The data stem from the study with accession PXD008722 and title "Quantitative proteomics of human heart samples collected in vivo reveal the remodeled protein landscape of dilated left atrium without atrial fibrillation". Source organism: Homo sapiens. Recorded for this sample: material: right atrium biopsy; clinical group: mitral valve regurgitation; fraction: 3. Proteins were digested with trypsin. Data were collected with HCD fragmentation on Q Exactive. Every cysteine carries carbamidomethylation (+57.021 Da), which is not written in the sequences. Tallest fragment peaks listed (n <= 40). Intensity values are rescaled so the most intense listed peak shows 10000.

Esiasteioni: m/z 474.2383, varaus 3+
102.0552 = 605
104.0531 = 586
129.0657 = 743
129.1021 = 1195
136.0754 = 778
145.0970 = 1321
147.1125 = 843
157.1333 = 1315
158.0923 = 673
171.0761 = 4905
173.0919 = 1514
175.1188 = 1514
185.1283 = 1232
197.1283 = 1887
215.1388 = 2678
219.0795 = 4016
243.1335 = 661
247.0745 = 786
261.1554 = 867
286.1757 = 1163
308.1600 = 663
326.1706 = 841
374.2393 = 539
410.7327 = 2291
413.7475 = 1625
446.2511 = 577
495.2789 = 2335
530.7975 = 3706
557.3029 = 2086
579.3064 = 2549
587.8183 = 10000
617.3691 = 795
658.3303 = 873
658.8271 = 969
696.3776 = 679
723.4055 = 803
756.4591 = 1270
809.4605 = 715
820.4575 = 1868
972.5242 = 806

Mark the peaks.
175.1188 y1 +R, 557.3029 y5, 413.7475 y7++ +IR, 495.2789 y8++ +Y, 530.7975 y9++ +A, 587.8183 y10++ +N, 247.0745 b2 +DM, 158.0923 y1-NH3, 696.3776 y6-NH3, 809.4605 y7-NH3, 972.5242 y8-NH3, 579.3064 y10-NH3++, 219.0795 a2, 104.0531 imm(M), 136.0754 imm(Y)

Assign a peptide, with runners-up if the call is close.
DMNAYIRPSPTR - confident

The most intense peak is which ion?
The identity of the m/z 587.8183 peak is y10++: the last 10 residues (NAYIRPSPTR), charge 2+.

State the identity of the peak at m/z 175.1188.
m/z: 175.1188 | Ion: y1 | Description: the last residue (R), charge 1+

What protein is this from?
Methylmalonic aciduria type A protein, mitochondrial (MMAA, Q8IVH4), residues 203 to 214.